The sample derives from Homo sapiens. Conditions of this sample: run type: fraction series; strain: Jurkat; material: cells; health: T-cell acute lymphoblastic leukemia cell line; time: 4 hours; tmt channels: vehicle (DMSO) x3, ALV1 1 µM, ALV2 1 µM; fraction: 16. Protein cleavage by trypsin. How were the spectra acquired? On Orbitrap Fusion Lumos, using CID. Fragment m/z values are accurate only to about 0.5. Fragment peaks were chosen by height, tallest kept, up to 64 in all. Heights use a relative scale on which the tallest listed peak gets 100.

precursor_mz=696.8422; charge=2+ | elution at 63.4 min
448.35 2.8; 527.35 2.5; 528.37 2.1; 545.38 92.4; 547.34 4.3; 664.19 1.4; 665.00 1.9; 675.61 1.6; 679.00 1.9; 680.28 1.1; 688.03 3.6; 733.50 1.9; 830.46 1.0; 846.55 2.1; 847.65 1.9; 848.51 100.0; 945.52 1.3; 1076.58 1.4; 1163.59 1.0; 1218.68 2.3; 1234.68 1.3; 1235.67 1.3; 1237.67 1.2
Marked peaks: {"848.51": "b5", "545.38": "y5", "547.34": "b3", "688.03": "parent-H2O^2+", "527.35": "y5-H2O", "1218.68": "b9", "846.55": "y7", "733.50": "b4", "830.46": "b5-H2O"}
Plausible peptides:
1) [TMT6plex]-SMVWDPSGER | 99%
Modifications: a TMT 6/10/11-plex tag on the N-terminus | Calculated mass: 1391.6706 Da | Precursor mass error: -0.6 ppm | Share of listed intensity explained: 91% | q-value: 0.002 | Observed mass: 1391.670 Da | Stretches of unproven order: S1-V3, P6-E9